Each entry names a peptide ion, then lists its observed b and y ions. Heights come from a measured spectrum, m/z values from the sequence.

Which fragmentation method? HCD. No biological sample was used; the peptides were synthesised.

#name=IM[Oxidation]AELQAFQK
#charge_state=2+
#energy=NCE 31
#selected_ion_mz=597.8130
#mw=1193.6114
peak_mz,Abund,label
147.113,0.09,y1
261.127,0.27,b2
275.171,0.10,y2
332.164,0.10,b3
422.240,0.14,y3
461.206,0.08,b4
493.277,0.20,y4
541.271,0.09,y9(2+)
621.336,0.16,y5
702.349,0.01,b6
734.420,0.25,y6
773.386,0.03,b7
863.462,0.23,y7
934.499,1.00,y8
1081.535,0.12,y9

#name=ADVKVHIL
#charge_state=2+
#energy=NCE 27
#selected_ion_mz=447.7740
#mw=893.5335
peak_mz,Abund,label
132.102,0.07,y1
187.071,0.15,b2
245.186,0.23,y2
286.140,0.04,b3
305.208,0.03,y5(2+)
325.685,0.36,b6(2+)
354.742,0.90,y6(2+)
382.227,0.30,b7(2+)
412.255,0.20,y7(2+)
414.235,0.02,b4
481.313,0.15,y4
513.303,0.07,b5
609.408,0.26,y5
650.362,1.00,b6
708.477,0.14,y6
763.446,0.06,b7
823.504,0.04,y7

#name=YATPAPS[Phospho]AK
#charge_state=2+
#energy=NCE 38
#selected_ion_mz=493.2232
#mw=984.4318
peak_mz,Abund,label
147.113,0.14,y1
218.150,0.10,y2
235.108,1.00,b2
325.649,0.05,y6(2+)
336.155,0.10,b3
385.148,0.01,y3
482.201,0.12,y4
553.238,0.06,y5
650.291,0.16,y6
751.339,0.04,y7
822.376,0.02,y8

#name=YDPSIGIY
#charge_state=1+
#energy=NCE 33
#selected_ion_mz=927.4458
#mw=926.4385
peak_mz,Abund,label
182.081,0.20,y1
279.098,0.58,b2
295.165,0.27,y2
463.182,0.29,b4
465.271,0.19,y4
576.266,0.44,b5
633.288,1.00,b6
649.356,0.73,y6
746.372,0.30,b7

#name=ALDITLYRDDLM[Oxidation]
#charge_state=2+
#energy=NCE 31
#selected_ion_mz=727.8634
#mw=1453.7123
peak_mz,Abund,label
166.053,0.27,y1
185.128,0.37,b2
279.137,0.05,y2
300.155,1.00,b3
413.239,0.08,b4
514.287,0.09,b5
665.292,0.14,y5
828.356,0.42,y6
941.440,0.30,y7
1042.487,0.73,y8
1155.571,0.15,y9
1176.589,0.20,b10
1270.598,0.23,y10
1289.674,0.09,b11

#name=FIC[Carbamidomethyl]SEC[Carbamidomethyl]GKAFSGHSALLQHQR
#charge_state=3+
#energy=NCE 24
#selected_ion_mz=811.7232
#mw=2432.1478
peak_mz,Abund,label
175.119,0.06,y1
261.160,0.22,b2
303.178,0.06,y2
421.190,0.19,b3
440.236,0.08,y3
476.770,0.07,y8(2+)
508.222,0.02,b4
545.299,0.08,y9(2+)
568.295,0.15,y4
573.810,0.02,y10(2+)
617.326,0.06,y11(2+)
637.265,0.02,b5
681.379,0.16,y5
690.860,0.08,y12(2+)
726.379,0.09,y13(2+)
741.319,0.13,b13(2+)
784.835,0.19,b14(2+)
818.937,0.19,y15(2+)
820.353,0.14,b15(2+)
865.500,0.19,y7
876.895,0.13,b16(2+)
898.952,0.23,y16(2+)
933.437,0.14,b17(2+)
952.532,0.22,y8
963.474,0.17,y17(2+)
997.467,0.09,b18(2+)
1006.990,0.55,y18(2+)
1065.996,0.05,b19(2+)
1087.005,1.00,y19(2+)
1130.025,0.05,b20(2+)
1143.547,0.06,y20(2+)
1233.645,0.06,y11
1344.571,0.03,b12

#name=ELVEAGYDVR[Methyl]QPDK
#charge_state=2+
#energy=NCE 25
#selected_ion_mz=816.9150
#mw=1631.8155
peak_mz,Abund,label
147.113,0.14,y1
243.134,0.48,b2
342.202,0.23,b3
359.193,0.27,y3
471.245,0.20,b4
487.251,0.10,y4
542.282,0.16,b5
546.278,0.09,y9(2+)
581.796,0.32,y10(2+)
599.304,0.07,b6
637.822,0.03,b11(2+)
646.318,0.69,y11(2+)
657.368,0.22,y5
695.852,1.00,y12(2+)
743.862,0.08,b13(2+)
752.394,0.22,y13(2+)
756.436,0.55,y6
762.367,0.07,b7
871.463,0.34,y7
877.394,0.22,b8
1034.526,0.22,y8
1091.548,0.91,y9
1146.579,0.12,b10
1162.585,0.60,y10
1274.638,0.28,b11
1291.628,0.45,y11
1390.696,0.12,y12
1486.717,0.13,b13